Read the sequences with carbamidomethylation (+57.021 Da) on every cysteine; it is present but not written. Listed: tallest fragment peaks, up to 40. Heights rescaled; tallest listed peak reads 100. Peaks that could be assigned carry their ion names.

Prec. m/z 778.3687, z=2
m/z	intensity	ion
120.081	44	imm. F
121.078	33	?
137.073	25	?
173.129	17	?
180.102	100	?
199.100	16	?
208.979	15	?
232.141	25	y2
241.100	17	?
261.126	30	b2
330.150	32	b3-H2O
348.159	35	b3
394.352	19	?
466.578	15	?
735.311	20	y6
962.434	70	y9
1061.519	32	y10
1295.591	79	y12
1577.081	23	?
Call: IM[Oxidation]SFVGGIDLCDGR
Est. probability: 0.90
Also possible: none found
Mods: oxidation on M2
Calculated mass: 1554.7170 Da
Precursor error: +3.7 ppm
Matched intensity: 57%
Bond coverage: 6 of 13
Organism: Physcomitrium patens
Neutral mass: 1554.723 Da

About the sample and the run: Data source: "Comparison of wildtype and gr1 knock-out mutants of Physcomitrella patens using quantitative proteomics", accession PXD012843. The sample is from Physcomitrium patens. Sample conditions: material: protonema; treatment: low light; mixed genotypes: wild type background (plastid roGFP2 sensor line) and gr1 knockout. Enzyme used for proteolysis: trypsin. Instrument = Q Exactive; fragmentation = HCD.